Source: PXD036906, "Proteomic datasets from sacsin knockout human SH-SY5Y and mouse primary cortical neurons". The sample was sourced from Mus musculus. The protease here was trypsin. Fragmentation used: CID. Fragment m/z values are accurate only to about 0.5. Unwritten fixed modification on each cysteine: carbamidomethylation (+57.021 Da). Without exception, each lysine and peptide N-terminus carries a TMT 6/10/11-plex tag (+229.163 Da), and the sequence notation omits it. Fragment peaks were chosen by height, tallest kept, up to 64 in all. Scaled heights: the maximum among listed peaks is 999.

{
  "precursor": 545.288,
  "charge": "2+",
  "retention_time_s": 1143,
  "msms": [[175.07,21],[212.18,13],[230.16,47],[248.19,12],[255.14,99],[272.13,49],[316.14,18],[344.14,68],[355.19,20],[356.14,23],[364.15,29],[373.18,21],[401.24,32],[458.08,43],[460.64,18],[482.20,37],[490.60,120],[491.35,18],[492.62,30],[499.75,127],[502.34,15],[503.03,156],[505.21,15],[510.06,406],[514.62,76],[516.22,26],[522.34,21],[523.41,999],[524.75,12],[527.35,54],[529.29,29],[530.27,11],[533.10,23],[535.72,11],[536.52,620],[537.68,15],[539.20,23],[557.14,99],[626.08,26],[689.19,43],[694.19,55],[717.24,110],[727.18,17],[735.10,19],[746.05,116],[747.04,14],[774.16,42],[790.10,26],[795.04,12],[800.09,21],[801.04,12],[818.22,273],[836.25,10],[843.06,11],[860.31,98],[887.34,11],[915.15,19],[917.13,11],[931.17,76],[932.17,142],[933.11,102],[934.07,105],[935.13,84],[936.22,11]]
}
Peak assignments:
parent-18^2	536.52
b6	818.22
y7	746.05
b5	717.24
b4	557.14
b1	344.14
y2	272.13
b3	458.08
b2	401.24
y3-17	356.14
b4-18	539.20
y4	533.10
y1	175.07
y7 M+1	747.04
Proposed sequence: NGGVCTPR
Estimated confidence: confident
Other contenders: -
Share of listed intensity explained: 31%
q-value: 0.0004
Protein's organism: Mus musculus
Precursor neutral mass: 1088.561 Da
Residues whose order the peaks leave open: none